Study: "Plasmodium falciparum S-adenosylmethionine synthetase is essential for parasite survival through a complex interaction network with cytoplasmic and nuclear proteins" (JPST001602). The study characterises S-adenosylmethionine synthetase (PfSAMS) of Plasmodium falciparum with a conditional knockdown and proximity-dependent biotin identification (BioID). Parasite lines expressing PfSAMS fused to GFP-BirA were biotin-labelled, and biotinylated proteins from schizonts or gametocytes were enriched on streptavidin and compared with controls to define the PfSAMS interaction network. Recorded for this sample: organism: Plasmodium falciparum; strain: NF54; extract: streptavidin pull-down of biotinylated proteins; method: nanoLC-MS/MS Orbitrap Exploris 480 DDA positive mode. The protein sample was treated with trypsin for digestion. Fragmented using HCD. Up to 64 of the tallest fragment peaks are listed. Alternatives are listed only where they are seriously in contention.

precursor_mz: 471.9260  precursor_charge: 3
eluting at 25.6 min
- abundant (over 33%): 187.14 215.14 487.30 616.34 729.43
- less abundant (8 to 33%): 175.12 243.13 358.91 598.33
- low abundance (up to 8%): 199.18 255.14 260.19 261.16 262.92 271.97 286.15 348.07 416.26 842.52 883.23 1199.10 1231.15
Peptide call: IEELEALLQEAR
Confidence: 0.90
Modified residues: none; Backbone bonds with an ion: 4 of 11; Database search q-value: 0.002
Interpreted peaks: 175.12 y1, 215.14 a2, 243.13 b2, 598.33 y5-H2O, 616.34 y5, 729.43 y6